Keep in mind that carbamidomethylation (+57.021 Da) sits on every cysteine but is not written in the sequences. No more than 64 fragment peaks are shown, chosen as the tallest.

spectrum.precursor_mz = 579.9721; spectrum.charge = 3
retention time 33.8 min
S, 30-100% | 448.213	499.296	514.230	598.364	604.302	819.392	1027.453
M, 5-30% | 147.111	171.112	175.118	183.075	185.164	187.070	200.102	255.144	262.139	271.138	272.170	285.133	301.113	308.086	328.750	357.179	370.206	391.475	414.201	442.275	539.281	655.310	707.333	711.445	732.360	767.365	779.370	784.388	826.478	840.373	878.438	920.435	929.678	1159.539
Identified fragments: 175.118 is y1 +R; 272.170 is y2 +P; 442.275 is y4 +GL; 499.296 is y5 +G; 598.364 is y6 +V; 711.445 is y7 +I; 826.478 is y8 +D; 285.133 is b2 +FH; 1027.453 is b11; 514.230 is b11++; 255.144 is y2-NH3; 171.112 is GL internal; 187.070 is AD internal; 301.113 is GGAD internal
Best hit: FHQGGVTGGADIVGGLPR - 99%
Monoisotopic mass: 1736.8958 Da
Matched intensity: 44%
Cleavages seen: 8 of 17
Protein match: DNA-directed RNA polymerase subunit beta' (rpoC, A0QS66)
Residues: 1014-1031
Protein's organism: Mycolicibacterium smegmatis
Termini: one end was not made by the enzyme
Order not shown by the fragments: F1-H2, Q3-A10, G15-L16

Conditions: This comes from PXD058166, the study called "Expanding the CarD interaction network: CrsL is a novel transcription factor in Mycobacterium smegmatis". The origin of the sample is Mycolicibacterium smegmatis. The sample: material: cells; genotype: CarD-FLAG; treatment: anhydrotetracycline induction; dose: 1 ng/mL anhydrotetracycline; time: stationary phase (24 h); medium: Middlebrook 7H9 with 0.2% glycerol and 0.05% Tween 80; extract: anti-FLAG immunoprecipitation eluate. The sample was digested using trypsin. Tandem mass spectra were obtained on Orbitrap Fusion Lumos by means of HCD fragmentation.